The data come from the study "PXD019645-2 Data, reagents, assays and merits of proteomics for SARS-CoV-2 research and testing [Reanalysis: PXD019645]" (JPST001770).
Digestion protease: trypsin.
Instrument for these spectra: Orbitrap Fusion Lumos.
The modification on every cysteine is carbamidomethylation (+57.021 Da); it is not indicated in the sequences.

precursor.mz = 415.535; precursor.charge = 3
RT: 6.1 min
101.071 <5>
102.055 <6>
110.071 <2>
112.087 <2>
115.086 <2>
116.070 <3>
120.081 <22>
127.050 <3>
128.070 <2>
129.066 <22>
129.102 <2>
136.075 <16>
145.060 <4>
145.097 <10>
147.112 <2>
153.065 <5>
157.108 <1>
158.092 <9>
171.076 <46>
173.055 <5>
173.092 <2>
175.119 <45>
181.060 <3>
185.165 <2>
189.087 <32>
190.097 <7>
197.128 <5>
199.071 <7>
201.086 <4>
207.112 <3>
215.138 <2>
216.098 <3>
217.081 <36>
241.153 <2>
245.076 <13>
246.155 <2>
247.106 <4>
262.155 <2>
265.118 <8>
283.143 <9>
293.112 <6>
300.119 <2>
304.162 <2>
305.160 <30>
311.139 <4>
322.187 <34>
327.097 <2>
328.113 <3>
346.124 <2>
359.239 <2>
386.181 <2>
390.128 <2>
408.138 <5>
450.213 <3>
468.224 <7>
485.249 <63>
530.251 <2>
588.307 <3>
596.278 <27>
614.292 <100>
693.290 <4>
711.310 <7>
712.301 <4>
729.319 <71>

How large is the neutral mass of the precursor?
Taking the proton mass 1.00728 off the m/z and then multiplying by 3 gives 1243.583 Da.

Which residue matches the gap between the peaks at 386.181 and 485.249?
A residue mass of 99.068, that of valine (V), matches the observed gap of 99.068.

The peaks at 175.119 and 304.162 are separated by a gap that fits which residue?
Gap: 129.043 | Match: glutamate (E) | Residue mass: 129.043

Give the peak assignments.
| m/z | ion |
|---|---|
| 175.12 | y1 |
| 304.16 | y2 |
| 530.25 | y4 |
| 386.18 | b3 |
| 485.25 | b4 |
| 614.29 | b5 |
| 157.11 | y1-H2O |
| 158.09 | y1-NH3 |
| 596.28 | b5-H2O |
| 102.06 | immonium E |
| 110.07 | immonium H |
| 112.09 | immonium R-NH3 |
| 120.08 | immonium F |

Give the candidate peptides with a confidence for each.
TFHVETPEER
Confidence: 98%

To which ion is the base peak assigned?
It is b5 at m/z 614.292: the first 5 residues (TFHVE), charge 1+.

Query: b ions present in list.
b3, b4 and b5.